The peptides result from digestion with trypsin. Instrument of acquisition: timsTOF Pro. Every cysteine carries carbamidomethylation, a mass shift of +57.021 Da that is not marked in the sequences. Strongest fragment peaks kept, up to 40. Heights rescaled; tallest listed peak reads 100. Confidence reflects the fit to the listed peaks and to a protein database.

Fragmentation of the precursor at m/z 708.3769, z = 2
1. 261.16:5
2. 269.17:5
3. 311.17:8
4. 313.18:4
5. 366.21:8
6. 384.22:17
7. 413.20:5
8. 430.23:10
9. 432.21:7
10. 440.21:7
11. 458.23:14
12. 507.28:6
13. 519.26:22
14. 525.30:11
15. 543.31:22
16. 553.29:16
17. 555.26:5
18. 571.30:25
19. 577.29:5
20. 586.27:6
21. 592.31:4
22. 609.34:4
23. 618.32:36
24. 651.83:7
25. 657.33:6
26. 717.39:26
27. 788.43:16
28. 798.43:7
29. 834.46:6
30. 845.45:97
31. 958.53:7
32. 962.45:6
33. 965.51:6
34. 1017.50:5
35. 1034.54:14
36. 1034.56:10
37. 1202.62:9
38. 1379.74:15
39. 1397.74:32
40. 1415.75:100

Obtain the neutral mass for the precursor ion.
(m/z − 1.00728) × 2 = 1414.739 Da.

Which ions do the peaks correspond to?
519.26 is y4; 618.32 is y5; 717.39 is y6; 788.43 is y7; 845.45 is y8; 958.53 is y9; 651.83 is y13++; 458.23 is b5; 571.30 is b6; 798.43 is b9; 592.31 is y12-H2O++; 440.21 is b5-H2O; 553.29 is b6-H2O; 430.23 is a5; 543.31 is a6; 1415.75 is parent

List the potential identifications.
#1 LTADGIGAVVSYIH 99%

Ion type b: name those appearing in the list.
b5, b6 and b9.